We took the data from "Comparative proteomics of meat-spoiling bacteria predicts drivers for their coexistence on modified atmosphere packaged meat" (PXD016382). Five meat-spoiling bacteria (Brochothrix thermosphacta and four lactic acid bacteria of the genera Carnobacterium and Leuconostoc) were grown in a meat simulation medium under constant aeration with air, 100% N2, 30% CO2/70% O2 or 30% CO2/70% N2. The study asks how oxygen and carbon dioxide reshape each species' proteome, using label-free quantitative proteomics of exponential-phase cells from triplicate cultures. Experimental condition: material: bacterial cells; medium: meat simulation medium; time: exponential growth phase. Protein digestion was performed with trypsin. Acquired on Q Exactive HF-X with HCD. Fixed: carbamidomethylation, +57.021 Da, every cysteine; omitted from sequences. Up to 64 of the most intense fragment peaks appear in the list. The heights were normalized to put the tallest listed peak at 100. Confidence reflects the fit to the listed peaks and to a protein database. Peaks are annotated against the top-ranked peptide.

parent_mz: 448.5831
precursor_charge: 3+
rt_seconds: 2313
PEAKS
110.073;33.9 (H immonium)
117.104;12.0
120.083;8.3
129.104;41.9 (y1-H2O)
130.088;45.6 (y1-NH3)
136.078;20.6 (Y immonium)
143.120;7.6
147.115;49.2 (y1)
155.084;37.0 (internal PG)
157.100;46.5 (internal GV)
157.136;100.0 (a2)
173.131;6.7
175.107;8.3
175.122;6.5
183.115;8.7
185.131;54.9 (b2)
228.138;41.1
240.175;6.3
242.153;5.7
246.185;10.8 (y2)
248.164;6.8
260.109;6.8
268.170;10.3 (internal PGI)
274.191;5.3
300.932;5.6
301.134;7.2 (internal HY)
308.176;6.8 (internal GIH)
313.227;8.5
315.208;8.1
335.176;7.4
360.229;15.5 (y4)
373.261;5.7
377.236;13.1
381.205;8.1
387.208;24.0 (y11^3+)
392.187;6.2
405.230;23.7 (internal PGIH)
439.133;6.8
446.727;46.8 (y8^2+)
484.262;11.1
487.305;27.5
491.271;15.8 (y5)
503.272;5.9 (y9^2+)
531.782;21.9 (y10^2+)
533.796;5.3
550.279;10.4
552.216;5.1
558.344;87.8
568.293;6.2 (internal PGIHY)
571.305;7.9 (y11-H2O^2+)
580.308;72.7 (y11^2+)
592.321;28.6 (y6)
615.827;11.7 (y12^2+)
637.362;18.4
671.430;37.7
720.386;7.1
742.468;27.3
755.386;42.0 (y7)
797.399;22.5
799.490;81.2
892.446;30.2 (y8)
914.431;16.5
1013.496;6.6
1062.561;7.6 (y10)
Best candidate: IAPGIHYTMGGVK
Probability correct: 0.99
Error: +15.4 ppm
Intensity explained: 59%
Bond coverage: 11 of 12
Neutral mass: 1342.727 Da
Order not shown by the fragments: none